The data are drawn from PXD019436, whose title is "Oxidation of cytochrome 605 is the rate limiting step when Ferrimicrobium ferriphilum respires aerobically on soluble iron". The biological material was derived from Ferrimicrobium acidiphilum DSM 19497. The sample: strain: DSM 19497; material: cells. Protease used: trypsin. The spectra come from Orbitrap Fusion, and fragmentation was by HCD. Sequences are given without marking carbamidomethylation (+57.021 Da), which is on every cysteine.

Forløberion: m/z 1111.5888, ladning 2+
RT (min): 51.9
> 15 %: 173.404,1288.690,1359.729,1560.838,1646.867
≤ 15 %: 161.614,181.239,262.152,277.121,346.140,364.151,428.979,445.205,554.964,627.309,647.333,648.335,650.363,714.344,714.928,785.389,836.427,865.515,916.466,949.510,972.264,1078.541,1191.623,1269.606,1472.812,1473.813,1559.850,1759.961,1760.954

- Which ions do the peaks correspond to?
  650.36 y5; 836.43 y7; 949.51 y8; 1288.69 y11; 1359.73 y12; 1472.81 y13; 1559.85 y14; 1646.87 y15; 1759.96 y16; 277.12 b2; 364.15 b3; 346.14 b3-H2O; 445.21 b4-H2O; 1473.81 y13 isotope; 1760.95 y16 isotope

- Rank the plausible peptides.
  FESVLSSLAPLELADQVTFR
How sure: 0.99